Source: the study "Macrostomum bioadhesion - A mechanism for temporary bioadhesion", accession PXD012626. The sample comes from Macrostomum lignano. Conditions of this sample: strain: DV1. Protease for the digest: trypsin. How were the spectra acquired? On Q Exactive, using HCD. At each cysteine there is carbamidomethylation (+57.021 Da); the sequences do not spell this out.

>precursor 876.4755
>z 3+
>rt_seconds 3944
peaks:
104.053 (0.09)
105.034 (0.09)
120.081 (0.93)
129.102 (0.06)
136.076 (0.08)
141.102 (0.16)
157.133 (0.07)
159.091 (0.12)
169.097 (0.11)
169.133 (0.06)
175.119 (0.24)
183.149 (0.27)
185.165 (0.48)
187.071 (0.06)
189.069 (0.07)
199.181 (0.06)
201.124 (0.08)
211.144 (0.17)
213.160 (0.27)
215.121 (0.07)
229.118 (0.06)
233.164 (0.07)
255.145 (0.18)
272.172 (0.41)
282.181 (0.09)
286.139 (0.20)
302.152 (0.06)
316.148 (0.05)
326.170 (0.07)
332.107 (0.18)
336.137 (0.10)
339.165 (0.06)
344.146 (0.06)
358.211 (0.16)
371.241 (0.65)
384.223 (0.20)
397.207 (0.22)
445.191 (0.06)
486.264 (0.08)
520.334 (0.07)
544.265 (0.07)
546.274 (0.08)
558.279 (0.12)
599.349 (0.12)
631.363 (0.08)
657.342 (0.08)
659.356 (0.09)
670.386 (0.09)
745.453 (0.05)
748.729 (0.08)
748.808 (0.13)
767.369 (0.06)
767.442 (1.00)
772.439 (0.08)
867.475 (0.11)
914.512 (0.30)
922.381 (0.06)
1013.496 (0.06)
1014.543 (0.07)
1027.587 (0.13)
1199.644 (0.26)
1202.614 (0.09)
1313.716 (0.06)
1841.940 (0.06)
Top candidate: IVTDDLPIFMGLIGDLFPALDVPR
Reliability: very high
Chemical formula: C123H195N27O34S; Calculated mass: 2626.4080 Da; Intensity explained: 83%; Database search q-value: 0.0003; Residues the ladder does not order: I1-V2, T3-D5, P7-I8, M10-G11, G14-D15
Identified fragments:
175.119	y1+
272.172	y2+
371.241	y3+
486.264	y4+
599.349	y5+
670.386	y6+
767.442	y7+
384.223	y7++
914.512	y8+
1027.587	y9+
1199.644	y11+
213.160	b2+
544.265	b5+
657.342	b6+
867.475	b8+
1014.543	b9+
1202.614	b11+
255.145	y2-NH3+
185.165	a2+
141.102	int. PA-CO
169.097	int. PA
183.149	int. LP-CO
189.069	int. MG
201.124	int. VT
211.144	int. LP
229.118	int. DL
282.181	int. PAL
286.139	int. IGD
302.152	int. MGL
316.148	int. VTD
326.170	int. DLP
332.107	int. TDD
336.137	int. FMG
344.146	int. DDL
358.211	int. PIF
397.207	int. PALD
445.191	int. TDDL
546.274	int. PIFMG
659.356	int. PIFMGL
104.053	Imm-M
120.081	Imm-F